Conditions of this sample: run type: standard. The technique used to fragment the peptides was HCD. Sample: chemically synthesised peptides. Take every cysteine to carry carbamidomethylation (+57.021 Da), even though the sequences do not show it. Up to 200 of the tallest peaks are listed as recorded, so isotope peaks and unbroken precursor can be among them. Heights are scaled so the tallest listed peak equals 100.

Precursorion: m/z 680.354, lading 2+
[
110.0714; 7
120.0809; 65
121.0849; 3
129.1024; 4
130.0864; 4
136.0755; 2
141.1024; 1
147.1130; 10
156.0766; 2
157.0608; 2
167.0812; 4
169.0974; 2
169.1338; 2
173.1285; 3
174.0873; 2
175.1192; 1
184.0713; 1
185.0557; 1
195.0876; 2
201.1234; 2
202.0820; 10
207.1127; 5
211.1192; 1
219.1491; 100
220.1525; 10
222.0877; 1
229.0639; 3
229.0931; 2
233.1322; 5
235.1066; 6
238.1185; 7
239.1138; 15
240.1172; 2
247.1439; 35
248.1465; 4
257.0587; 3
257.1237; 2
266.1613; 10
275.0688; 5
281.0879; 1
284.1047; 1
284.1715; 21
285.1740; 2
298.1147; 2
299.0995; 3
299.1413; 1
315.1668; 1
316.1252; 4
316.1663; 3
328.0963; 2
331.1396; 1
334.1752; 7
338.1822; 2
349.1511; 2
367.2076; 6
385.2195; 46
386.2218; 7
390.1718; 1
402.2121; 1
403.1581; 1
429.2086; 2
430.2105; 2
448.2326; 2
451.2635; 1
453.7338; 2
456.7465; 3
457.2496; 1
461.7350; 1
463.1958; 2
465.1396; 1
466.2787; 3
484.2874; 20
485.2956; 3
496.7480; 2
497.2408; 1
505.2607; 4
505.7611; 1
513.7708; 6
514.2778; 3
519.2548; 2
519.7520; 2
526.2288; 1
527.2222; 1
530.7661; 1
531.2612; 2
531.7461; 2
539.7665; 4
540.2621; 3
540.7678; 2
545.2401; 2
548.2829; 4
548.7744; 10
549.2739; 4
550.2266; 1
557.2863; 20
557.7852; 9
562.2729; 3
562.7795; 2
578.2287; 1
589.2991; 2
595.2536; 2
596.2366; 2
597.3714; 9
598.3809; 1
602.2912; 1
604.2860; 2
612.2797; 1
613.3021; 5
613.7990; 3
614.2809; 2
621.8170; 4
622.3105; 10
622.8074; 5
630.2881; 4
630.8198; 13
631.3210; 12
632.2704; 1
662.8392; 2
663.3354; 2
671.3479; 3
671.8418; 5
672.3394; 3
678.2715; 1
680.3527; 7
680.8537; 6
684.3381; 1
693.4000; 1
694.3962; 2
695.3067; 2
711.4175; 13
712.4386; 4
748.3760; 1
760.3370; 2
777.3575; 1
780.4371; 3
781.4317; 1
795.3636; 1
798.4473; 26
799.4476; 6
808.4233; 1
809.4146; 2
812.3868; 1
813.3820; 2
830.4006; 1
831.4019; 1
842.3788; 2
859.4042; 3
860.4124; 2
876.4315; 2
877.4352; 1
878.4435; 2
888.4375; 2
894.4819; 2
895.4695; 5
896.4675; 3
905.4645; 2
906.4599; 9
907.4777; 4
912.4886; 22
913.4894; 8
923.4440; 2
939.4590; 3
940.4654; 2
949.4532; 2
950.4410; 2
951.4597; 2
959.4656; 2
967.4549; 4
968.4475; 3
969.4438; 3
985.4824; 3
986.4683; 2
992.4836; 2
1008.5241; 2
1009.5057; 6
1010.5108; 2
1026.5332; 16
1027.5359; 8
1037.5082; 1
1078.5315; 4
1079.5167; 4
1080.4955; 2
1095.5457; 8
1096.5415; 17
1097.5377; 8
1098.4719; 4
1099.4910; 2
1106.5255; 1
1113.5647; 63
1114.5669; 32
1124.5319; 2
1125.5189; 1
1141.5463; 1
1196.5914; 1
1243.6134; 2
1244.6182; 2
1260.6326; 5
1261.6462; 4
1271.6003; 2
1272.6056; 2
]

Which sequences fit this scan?
VFSNNSNLVTHK (99%)

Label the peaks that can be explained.
147.1130 -> y1; 284.1715 -> y2; 385.2195 -> y3; 484.2874 -> y4; 597.3714 -> y5; 711.4175 -> y6; 798.4473 -> y7; 912.4886 -> y8; 456.7465 -> y8++; 1026.5332 -> y9; 513.7708 -> y9++; 1113.5647 -> y10; 557.2863 -> y10++; 1260.6326 -> y11; 630.8198 -> y11++; 247.1439 -> b2; 334.1752 -> b3; 129.1024 -> y1-H2O; 130.0864 -> y1-NH3; 266.1613 -> y2-H2O; 367.2076 -> y3-H2O; 466.2787 -> y4-H2O; 693.4000 -> y6-H2O; 780.4371 -> y7-H2O; 894.4819 -> y8-H2O; 895.4695 -> y8-NH3; 448.2326 -> y8-NH3++; 1008.5241 -> y9-H2O; 1009.5057 -> y9-NH3; 505.2607 -> y9-NH3++; 1095.5457 -> y10-H2O; 1096.5415 -> y10-NH3; 548.2829 -> y10-H2O++; 548.7744 -> y10-NH3++; 1243.6134 -> y11-NH3; 621.8170 -> y11-H2O++; 622.3105 -> y11-NH3++; 316.1663 -> b3-H2O; 430.2105 -> b4-H2O; 545.2401 -> b5-NH3; 632.2704 -> b6-NH3; 219.1491 -> a2; 671.3479 -> p-H2O++; 671.8418 -> p-NH3++; 680.3527 -> p++; 173.1285 -> int. VT-CO; 174.0873 -> int. SN-CO; 184.0713 -> int. SN-H2O; 201.1234 -> int. VT; 202.0820 -> int. SN; 207.1127 -> int. FS-CO; 211.1192 -> int. TH-CO; 229.0931 -> int. NN; 235.1066 -> int. FS; 239.1138 -> int. TH; 298.1147 -> int. SNN-H2O; 315.1668 -> int. SNL; 316.1252 -> int. SNN; 331.1396 -> int. FSN-H2O; 338.1822 -> int. VTH; 349.1511 -> int. FSN; 403.1581 -> int. SNNS; 429.2086 -> int. NSNL; 451.2635 -> int. LVTH; 463.1958 -> int. FSNN; 110.0714 -> H immonium; 120.0809 -> F immonium; 121.0849 -> F immonium 13C; 220.1525 -> a2 13C; 240.1172 -> int. TH 13C; 248.1465 -> b2 13C; 285.1740 -> y2 13C; 386.2218 -> y3 13C; 457.2496 -> y8++ 13C; 485.2956 -> y4 13C; 505.7611 -> y9-NH3++ 13C; 549.2739 -> y10-NH3++ 13C; 557.7852 -> y10++ 13C; 622.8074 -> y11-NH3++ 13C; 631.3210 -> y11++ 13C; 672.3394 -> p-NH3++ 13C; 680.8537 -> p++ 13C; 799.4476 -> y7 13C; 896.4675 -> y8-NH3 13C; 913.4894 -> y8 13C; 1010.5108 -> y9-NH3 13C; 1027.5359 -> y9 13C; 1097.5377 -> y10-NH3 13C; 1114.5669 -> y10 13C; 1244.6182 -> y11-NH3 13C; 1261.6462 -> y11 13C

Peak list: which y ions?
y1, y2, y3, y4, y5, y6, y7, y8, y9, y10 and y11.

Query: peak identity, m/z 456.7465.
Identity of m/z 456.7465: y8++ - the last 8 residues (NSNLVTHK), charge 2+.

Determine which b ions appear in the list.
b2 and b3.

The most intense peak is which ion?
The peak at m/z 219.1491 belongs to a2, i.e. the first 2 residues (VF), charge 1+, minus CO.